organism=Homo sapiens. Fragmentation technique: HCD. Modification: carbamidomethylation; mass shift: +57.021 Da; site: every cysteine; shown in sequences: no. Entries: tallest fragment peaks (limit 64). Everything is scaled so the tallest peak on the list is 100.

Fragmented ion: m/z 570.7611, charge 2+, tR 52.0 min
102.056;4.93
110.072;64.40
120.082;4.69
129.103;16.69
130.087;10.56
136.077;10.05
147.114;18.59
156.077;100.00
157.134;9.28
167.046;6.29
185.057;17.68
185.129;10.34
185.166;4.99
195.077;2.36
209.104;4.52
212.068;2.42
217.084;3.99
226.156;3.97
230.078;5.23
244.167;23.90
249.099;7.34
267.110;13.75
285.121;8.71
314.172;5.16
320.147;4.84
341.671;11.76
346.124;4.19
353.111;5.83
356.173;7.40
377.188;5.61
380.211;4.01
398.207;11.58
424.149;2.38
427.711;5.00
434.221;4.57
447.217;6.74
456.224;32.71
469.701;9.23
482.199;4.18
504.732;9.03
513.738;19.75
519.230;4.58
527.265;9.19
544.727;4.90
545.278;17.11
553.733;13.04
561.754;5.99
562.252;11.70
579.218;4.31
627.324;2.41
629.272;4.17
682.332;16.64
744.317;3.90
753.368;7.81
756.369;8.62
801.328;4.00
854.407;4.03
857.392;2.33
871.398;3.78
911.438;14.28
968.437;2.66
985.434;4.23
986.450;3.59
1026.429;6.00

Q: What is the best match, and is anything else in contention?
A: NN[Deamidated]GTAHFLEH
Probability: 0.98

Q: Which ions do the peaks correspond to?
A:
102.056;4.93 Imm-E
110.072;64.40 Imm-H
120.082;4.69 Imm-F
129.103;16.69 unassigned
130.087;10.56 unassigned
136.077;10.05 unassigned
147.114;18.59 unassigned
156.077;100.00 y1
157.134;9.28 unassigned
167.046;6.29 unassigned
185.057;17.68 unassigned
185.129;10.34 unassigned
185.166;4.99 unassigned
195.077;2.36 unassigned
209.104;4.52 int AH
212.068;2.42 b2-H2O
217.084;3.99 unassigned
226.156;3.97 unassigned
230.078;5.23 b2
244.167;23.90 unassigned
249.099;7.34 unassigned
267.110;13.75 y2-H2O
285.121;8.71 y2
314.172;5.16 unassigned
320.147;4.84 unassigned
341.671;11.76 y5++
346.124;4.19 unassigned
353.111;5.83 unassigned
356.173;7.40 int AHF
377.188;5.61 y6++
380.211;4.01 unassigned
398.207;11.58 y3
424.149;2.38 unassigned
427.711;5.00 y7++
434.221;4.57 unassigned
447.217;6.74 y8-H2O++
456.224;32.71 y8++
469.701;9.23 unassigned
482.199;4.18 unassigned
504.732;9.03 y9-H2O++
513.738;19.75 y9++
519.230;4.58 unassigned
527.265;9.19 y4-H2O
544.727;4.90 unassigned
545.278;17.11 y4
553.733;13.04 unassigned
561.754;5.99 precursor-H2O++
562.252;11.70 precursor-NH3++
579.218;4.31 b6-NH3
627.324;2.41 unassigned
629.272;4.17 unassigned
682.332;16.64 y5
744.317;3.90 unassigned
753.368;7.81 y6
756.369;8.62 unassigned
801.328;4.00 unassigned
854.407;4.03 y7
857.392;2.33 unassigned
871.398;3.78 unassigned
911.438;14.28 y8
968.437;2.66 unassigned
985.434;4.23 b9
986.450;3.59 unassigned
1026.429;6.00 unassigned

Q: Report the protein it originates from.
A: Mitochondrial-processing peptidase subunit beta (PMPCB, O75439), residues 96 to 105.

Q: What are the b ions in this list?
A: b2 and b9.